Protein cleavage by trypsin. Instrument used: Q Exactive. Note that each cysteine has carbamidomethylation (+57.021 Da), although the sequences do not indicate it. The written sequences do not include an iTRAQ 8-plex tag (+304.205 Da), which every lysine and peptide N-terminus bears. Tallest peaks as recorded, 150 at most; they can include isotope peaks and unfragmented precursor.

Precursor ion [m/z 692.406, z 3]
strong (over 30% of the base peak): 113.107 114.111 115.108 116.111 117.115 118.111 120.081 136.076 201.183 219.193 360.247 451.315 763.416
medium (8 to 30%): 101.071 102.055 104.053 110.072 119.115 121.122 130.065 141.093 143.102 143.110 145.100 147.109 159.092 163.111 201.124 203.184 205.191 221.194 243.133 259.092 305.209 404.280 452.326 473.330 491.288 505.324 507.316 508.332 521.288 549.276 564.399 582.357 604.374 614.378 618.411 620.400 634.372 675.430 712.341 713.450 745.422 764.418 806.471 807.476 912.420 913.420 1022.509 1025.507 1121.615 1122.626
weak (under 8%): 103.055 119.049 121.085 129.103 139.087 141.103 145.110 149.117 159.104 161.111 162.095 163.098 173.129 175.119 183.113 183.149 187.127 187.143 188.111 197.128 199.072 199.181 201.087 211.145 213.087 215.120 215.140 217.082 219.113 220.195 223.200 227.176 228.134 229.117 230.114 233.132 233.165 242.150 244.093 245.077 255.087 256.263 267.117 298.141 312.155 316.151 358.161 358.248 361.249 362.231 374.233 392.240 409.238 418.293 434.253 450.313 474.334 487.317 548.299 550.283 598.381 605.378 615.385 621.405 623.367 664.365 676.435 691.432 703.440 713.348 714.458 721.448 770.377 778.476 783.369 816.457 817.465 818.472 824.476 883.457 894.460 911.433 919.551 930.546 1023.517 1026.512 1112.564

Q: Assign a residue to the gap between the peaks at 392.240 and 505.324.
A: Gap: 113.084 | Match: leucine or isoleucine (L/I) | Residue mass: 113.084

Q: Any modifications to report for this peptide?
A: None.

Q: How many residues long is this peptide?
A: Its length is 13 residues.

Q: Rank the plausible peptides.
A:
1) SLLGMLSDLQVYK (very strong, 99%)

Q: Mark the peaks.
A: 101.071 [immonium Q] | 104.053 [immonium M] | 113.107 [reporter ion] | 114.111 [reporter ion] | 115.108 [reporter ion] | 116.111 [reporter ion] | 117.115 [reporter ion] | 118.111 [reporter ion] | 119.115 [reporter ion] | 121.122 [reporter ion] | 136.076 [immonium Y] | 305.209 [cleaved tag] | 316.151 [internal-LSD] | 392.240 [b1] | 451.315 [y1] | 487.317 [b2-H2O] | 505.324 [b2] | 614.378 [y2] | 615.385 [y2 13C] | 618.411 [b3] | 675.430 [b4] | 676.435 [b4 13C] | 713.450 [y3] | 714.458 [y3 13C] | 778.476 [a5] | 806.471 [b5] | 807.476 [b5 13C] | 824.476 [y4-NH3] | 919.551 [b6] | 1121.615 [b8] | 1122.626 [b8 13C]

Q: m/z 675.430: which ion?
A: That's b4 at m/z 675.430, in other words the first 4 residues (SLLG), charge 1+.

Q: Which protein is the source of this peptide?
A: Cullin-4A (CUL4A, Q13619), residues 216 to 228.

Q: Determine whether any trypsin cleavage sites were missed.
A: The peptide contains none.